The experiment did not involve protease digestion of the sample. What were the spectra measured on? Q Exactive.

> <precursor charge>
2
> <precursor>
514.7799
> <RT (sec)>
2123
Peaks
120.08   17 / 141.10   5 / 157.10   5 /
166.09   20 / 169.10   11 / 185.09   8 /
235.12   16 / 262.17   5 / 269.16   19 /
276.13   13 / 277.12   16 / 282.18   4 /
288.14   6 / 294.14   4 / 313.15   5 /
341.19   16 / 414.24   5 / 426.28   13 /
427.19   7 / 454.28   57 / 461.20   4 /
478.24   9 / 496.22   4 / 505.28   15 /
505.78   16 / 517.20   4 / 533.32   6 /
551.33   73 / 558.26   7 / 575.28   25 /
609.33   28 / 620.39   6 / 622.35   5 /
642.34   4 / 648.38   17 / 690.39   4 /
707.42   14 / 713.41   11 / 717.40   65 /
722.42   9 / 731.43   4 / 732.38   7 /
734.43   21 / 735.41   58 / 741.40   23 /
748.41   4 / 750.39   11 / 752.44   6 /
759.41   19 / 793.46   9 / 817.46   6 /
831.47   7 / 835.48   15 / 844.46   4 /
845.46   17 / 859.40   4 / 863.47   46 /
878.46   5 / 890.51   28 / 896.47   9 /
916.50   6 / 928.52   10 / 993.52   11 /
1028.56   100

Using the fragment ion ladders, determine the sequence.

Given a precursor m/z of 514.7799 and a charge of 2+, the neutral mass equals 1027.545 Da.

y series, read from the C-terminus, starting from water plus a proton (19.018):
y1 166.09: +147.07 = F
y2 294.14: +128.05 = Q
y ion 575.28: +281.14 = residues not identified by this step
MH+ - last y ion: 453.27 = residues not identified by this step

b fragments, read from the N-terminus, starting with one proton (1.007):
b2 185.09: +184.08 = tentatively P + S, order unknown
b3 341.19: +156.10 = R
b4 454.28: +113.09 = L/I
b5 551.33: +97.05 = P
b6 648.38: +97.05 = P
b7 735.41: +87.03 = S
b8 863.47: +128.06 = Q
From the final b ion to the full peptide (MH+, water subtracted): 147.07 = F

So far the sequence reads (184.08 Da)RLPPSQF, with masses in place of the unread parts. Any L could be I.

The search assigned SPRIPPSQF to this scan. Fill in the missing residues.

184.08 = SP (calculated 184.085)
Calculated mass 1027.545 Da; observed 1027.545 Da.

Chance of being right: 0.99
Annotated peaks: 157.10 -> a2+ | 166.09 -> y1+ | 185.09 -> b2+ | 276.13 -> y2-H2O+ | 277.12 -> y2-NH3+ | 294.14 -> y2+ | 313.15 -> PSQ internal | 341.19 -> b3+ | 426.28 -> a4+ | 454.28 -> b4+ | 461.20 -> y4-NH3+ | 533.32 -> b5-H2O+ | 551.33 -> b5+ | 558.26 -> y5-NH3+ | 575.28 -> y5+ | 620.39 -> a6+ | 648.38 -> b6+ | 707.42 -> a7+ | 717.40 -> b7-H2O+ | 735.41 -> b7+ | 835.48 -> a8+ | 845.46 -> b8-H2O+ | 863.47 -> b8+